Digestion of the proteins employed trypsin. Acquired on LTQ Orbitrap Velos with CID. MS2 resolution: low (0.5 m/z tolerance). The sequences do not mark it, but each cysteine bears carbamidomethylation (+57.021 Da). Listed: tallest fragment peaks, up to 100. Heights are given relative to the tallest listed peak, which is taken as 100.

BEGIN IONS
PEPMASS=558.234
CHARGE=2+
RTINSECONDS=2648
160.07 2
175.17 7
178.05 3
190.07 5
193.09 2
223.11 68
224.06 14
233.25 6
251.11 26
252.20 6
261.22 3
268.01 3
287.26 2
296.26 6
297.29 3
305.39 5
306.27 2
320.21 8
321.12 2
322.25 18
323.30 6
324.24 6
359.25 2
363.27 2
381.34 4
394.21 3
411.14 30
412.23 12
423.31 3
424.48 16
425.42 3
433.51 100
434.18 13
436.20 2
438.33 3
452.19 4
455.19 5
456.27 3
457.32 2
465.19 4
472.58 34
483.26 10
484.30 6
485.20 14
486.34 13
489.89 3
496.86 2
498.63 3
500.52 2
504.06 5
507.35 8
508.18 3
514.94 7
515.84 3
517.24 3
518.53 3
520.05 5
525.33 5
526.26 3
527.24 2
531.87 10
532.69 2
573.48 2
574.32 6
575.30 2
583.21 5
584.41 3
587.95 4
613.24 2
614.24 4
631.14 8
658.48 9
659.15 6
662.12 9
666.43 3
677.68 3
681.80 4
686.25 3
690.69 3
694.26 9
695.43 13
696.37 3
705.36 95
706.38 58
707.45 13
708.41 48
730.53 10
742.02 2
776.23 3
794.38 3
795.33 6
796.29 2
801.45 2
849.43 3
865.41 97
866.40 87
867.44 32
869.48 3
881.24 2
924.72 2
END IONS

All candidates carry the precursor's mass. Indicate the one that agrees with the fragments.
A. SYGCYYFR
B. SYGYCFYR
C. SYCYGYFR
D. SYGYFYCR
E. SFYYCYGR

(C)

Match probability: 99%
Ion assignments: 175.17 -> y1; 223.11 -> a2; 251.11 -> b2; 322.25 -> y2; 411.14 -> b3; 433.51 -> y6 2+; 485.20 -> y3; 613.24 -> b5-H2O; 631.14 -> b5; 705.36 -> y5; 794.38 -> b6; 865.41 -> y6